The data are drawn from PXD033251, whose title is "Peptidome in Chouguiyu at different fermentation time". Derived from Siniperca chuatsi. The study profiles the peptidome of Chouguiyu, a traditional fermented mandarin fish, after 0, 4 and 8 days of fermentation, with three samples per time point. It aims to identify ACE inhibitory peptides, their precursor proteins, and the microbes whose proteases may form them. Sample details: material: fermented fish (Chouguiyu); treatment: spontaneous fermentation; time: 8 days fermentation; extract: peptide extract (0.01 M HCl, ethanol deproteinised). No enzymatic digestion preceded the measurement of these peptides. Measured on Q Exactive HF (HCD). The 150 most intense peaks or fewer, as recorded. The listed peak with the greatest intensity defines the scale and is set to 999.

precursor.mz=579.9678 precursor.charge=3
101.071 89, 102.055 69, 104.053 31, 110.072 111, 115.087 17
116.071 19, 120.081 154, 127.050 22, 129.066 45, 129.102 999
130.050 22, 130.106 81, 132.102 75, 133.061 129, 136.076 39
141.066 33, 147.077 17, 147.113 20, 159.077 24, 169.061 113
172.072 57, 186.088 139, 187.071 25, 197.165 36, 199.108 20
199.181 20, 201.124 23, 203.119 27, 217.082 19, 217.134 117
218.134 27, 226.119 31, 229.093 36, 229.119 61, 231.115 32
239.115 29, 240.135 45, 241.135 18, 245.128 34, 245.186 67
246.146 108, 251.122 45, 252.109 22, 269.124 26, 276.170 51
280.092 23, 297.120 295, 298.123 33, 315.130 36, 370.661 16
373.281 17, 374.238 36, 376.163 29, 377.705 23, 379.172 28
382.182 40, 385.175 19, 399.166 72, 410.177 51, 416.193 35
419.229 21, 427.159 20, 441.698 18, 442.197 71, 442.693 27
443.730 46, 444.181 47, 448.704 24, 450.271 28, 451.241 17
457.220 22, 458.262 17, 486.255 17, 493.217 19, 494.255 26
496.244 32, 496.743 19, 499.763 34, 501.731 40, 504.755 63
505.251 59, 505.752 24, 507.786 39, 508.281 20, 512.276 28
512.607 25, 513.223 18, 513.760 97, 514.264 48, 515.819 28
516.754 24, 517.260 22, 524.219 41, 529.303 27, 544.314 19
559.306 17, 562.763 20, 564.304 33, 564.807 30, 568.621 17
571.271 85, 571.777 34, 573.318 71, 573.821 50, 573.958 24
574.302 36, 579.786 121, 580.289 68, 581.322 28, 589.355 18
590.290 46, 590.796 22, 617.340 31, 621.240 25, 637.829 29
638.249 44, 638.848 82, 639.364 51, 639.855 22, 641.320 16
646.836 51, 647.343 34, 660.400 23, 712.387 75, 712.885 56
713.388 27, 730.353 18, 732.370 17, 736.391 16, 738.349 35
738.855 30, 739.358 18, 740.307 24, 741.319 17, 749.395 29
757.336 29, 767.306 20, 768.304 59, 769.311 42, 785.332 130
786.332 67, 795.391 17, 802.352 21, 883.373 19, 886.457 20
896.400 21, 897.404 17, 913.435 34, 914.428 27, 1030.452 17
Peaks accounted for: imm Q = 101.07, a1+ = 102.06, imm M = 104.05, imm F = 120.08, y1+ = 132.10, a2+ = 159.08, b2-H2O+ = 169.06, b2+ = 187.07, y2+ = 245.19, b3-H2O+ = 297.12, b3-H2O+ isotope = 298.12, b3+ = 315.13, y3+ = 373.28, int. SEKL = 458.26, y9++ = 515.82, precursor-H2O+++ = 573.96, y5+ = 589.36, y11++ = 638.85, y6+ = 660.40, y12++ = 712.39, y12++ isotope = 712.89, y12++ 2nd isotope = 713.39, b13-H2O++ = 738.35, b13-H2O++ isotope = 738.86, b13-H2O++ 2nd isotope = 739.36, b14-NH3++ = 795.39
Proposed peptide: EGQFMDNKKASEKLL
Confidence in the match: near certain
Competing matches: nothing close
Modified residues: none
Formula: C75H124N20O25S
Calculated mass: 1736.8767 Da
Precursor error: +2.8 ppm
Share of listed intensity explained: 21%
Backbone bonds with an ion: 9 of 14
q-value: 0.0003
Order not fixed by the main ion series: E1-G2, M5-D6, N7-K9, S11-E12